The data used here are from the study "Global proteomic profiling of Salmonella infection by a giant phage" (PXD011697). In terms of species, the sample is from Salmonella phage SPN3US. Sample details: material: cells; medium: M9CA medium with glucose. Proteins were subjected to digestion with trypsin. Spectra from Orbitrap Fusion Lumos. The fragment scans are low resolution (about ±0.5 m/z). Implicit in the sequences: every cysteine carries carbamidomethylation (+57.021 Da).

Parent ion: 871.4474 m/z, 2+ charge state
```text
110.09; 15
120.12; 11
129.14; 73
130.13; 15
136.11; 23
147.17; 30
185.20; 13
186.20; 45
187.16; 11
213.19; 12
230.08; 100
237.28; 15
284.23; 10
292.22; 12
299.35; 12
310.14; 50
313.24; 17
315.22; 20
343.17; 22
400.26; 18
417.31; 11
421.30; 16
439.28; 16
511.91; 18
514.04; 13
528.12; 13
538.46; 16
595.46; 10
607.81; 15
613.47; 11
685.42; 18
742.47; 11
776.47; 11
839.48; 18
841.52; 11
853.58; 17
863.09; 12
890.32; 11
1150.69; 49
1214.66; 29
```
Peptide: DNIGKPM[+15.9949]ATLFVEYK
Probability: 99%
Formula: C79H124N18O24S
Mass error: +2.6 ppm
Cleavages seen: 9 of 14
Residues whose order the peaks leave open: D1-N2, P6-L10
Fragment assignments: 120.12 imm. F, 129.14 y1-H2O+, 136.11 imm. Y, 147.17 y1+, 213.19 b2-NH3+, 230.08 b2+, 292.22 y2-H2O+, 310.14 y2+, 315.22 a3+, 343.17 b3+, 400.26 b4+, 421.30 y3-H2O+, 439.28 y3+, 538.46 y4+, 607.81 y10++, 685.42 y5+, 1214.66 y10+